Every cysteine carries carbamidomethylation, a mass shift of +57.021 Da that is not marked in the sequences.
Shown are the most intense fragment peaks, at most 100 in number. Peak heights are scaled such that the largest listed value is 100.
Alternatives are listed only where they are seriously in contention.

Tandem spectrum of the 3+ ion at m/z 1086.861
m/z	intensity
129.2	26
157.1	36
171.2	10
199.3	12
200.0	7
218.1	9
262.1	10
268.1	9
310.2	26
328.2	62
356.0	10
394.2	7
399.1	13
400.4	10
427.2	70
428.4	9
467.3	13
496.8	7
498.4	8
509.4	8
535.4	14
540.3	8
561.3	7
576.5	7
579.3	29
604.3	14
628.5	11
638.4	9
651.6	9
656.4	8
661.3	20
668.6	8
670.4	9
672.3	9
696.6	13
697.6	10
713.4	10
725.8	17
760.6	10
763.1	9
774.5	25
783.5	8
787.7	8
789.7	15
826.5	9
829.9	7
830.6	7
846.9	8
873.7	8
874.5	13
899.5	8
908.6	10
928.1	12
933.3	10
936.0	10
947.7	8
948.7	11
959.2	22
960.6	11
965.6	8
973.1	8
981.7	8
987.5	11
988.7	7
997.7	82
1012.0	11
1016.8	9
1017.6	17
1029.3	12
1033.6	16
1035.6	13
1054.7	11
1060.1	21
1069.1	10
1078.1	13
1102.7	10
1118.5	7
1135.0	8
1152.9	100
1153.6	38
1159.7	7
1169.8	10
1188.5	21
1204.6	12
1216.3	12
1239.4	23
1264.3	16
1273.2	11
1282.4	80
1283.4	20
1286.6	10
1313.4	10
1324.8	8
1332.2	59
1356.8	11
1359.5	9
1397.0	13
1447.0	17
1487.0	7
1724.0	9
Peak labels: 218.1: y2 +AK | 535.4: y5 +AVF | 268.1: y5 2+ | 948.7: y9 | 661.3: y12 2+ +EED | 725.8: y13 2+ +E | 933.3: y16 2+ +REE | 997.7: y17 2+ +E | 1152.9: y21 2+ | 1188.5: y22 2+ +A | 1282.4: y24 2+ +ST | 1447.0: y27 2+ +TEV | 157.1: b1 +[+43.0058]-L | 696.6: b6 | 783.5: b7 +S | 200.0: y2-H2O | 579.3: b5-H2O | 960.6: b18-H2O 2+ | 129.2: a1 or y1-H2O
Rank 1: [+43.0058]-LLPTEVSTAPAAAEREEEEEDLNADAVFAK, toss-up, 40%; or anything else, toss-up, 60%
Measured neutral mass: 3257.561 Da

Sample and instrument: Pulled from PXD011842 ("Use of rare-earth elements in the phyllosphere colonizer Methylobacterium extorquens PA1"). Species of origin: Methylorubrum extorquens PA1. Experimental condition: strain: PA1; material: bacterial cells. The digesting enzyme was trypsin. The mass spectrometer used was Orbitrap Fusion, with HCD as the fragmentation method. Low-resolution MS/MS; allow 0.5 m/z on fragment masses.